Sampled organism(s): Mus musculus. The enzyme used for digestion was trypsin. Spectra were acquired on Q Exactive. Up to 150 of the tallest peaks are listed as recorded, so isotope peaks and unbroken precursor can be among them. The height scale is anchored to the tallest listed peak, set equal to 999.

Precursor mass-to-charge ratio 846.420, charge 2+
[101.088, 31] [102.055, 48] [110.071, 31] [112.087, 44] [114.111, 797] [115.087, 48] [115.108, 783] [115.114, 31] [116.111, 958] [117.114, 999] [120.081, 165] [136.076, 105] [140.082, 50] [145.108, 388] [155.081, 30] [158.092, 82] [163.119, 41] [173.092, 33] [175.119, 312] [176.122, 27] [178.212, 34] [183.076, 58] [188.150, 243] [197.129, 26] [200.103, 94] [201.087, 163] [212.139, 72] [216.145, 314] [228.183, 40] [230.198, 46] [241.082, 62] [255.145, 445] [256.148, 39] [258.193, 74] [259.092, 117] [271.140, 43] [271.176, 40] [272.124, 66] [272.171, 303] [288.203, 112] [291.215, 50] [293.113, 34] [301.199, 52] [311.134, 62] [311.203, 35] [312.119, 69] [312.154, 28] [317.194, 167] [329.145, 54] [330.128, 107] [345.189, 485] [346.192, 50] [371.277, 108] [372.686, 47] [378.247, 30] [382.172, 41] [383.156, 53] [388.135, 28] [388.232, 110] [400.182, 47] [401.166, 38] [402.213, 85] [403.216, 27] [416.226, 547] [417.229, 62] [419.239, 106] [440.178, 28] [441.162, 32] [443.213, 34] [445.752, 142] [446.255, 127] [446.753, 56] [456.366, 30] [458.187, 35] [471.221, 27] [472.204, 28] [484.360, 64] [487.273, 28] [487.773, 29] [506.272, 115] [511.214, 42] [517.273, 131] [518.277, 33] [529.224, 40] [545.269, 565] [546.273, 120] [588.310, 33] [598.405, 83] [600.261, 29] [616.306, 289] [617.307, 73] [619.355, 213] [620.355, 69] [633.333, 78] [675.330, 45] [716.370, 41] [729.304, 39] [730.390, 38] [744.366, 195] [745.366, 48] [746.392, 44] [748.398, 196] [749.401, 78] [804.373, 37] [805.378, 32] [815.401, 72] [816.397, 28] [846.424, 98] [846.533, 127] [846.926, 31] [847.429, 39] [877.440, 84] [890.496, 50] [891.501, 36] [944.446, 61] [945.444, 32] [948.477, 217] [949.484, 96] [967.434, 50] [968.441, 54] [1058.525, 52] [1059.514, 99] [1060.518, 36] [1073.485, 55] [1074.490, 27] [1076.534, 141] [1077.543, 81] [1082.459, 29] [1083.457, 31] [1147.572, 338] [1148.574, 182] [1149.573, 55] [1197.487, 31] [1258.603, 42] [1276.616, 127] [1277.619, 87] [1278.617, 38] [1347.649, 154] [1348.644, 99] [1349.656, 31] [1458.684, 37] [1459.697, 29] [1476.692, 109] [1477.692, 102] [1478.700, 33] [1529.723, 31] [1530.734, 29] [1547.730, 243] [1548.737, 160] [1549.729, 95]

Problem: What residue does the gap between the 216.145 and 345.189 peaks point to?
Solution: Observed difference: 129.044. Matching residue: glutamate (E). Residue mass: 129.043.

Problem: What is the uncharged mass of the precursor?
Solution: That works out to 1690.825 Da: (m/z − 1.00728) × 2.

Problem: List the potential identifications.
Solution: (itraq4)-AEAEAQAEELSFPR
Confidence: firm
Alternative assignments: -

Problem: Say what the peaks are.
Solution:
m/z 175.119: y1
m/z 272.171: y2
m/z 419.239: y3
m/z 506.272: y4
m/z 619.355: y5
m/z 748.398: y6
m/z 877.440: y7
m/z 948.477: y8
m/z 1076.534: y9
m/z 1147.572: y10
m/z 1276.616: y11
m/z 1347.649: y12
m/z 1476.692: y13
m/z 216.145: b1
m/z 345.189: b2
m/z 416.226: b3
m/z 545.269: b4
m/z 616.306: b5
m/z 744.366: b6
m/z 815.401: b7
m/z 944.446: b8
m/z 1073.485: b9
m/z 158.092: y1-NH3
m/z 255.145: y2-NH3
m/z 402.213: y3-NH3
m/z 730.390: y6-H2O
m/z 1058.525: y9-H2O
m/z 1059.514: y9-NH3
m/z 1258.603: y11-H2O
m/z 1458.684: y13-H2O
m/z 188.150: a1
m/z 317.194: a2
m/z 388.232: a3
m/z 517.273: a4
m/z 588.310: a5
m/z 716.370: a6
m/z 846.424: precursor²⁺
m/z 173.092: int EA-CO
m/z 183.076: int EA-H2O
m/z 200.103: int AQ
m/z 201.087: int EA
m/z 241.082: int EE-H2O
m/z 259.092: int EE
m/z 271.140: int AQA
m/z 272.124: int AEA
m/z 311.134: int EAQ-H2O
m/z 312.119: int EAE-H2O
m/z 329.145: int EAQ
m/z 330.128: int EAE
m/z 400.182: int AEAQ
m/z 401.166: int EAEA
m/z 443.213: int AEEL
m/z 458.187: int QAEE
m/z 102.055: imm E
m/z 112.087: imm R-NH3
m/z 120.081: imm F
m/z 145.108: whole tag
m/z 114.111: reporter
m/z 115.108: reporter
m/z 115.114: reporter
m/z 116.111: reporter
m/z 117.114: reporter
m/z 176.122: y1 isotope
m/z 256.148: y2-NH3 isotope
m/z 346.192: b2 isotope
m/z 403.216: y3-NH3 isotope
m/z 417.229: b3 isotope
m/z 518.277: a4 isotope
m/z 546.273: b4 isotope
m/z 617.307: b5 isotope
m/z 620.355: y5 isotope
m/z 745.366: b6 isotope
m/z 749.401: y6 isotope
m/z 816.397: b7 isotope
m/z 846.926: precursor²⁺ isotope
m/z 847.429: precursor²⁺ 2nd isotope
m/z 945.444: b8 isotope
m/z 949.484: y8 isotope
m/z 1060.518: y9-NH3 isotope
m/z 1074.490: b9 isotope
m/z 1077.543: y9 isotope
m/z 1148.574: y10 isotope
m/z 1149.573: y10 2nd isotope
m/z 1277.619: y11 isotope
m/z 1278.617: y11 2nd isotope
m/z 1348.644: y12 isotope
m/z 1349.656: y12 2nd isotope
m/z 1459.697: y13-H2O isotope
m/z 1477.692: y13 isotope
m/z 1478.700: y13 2nd isotope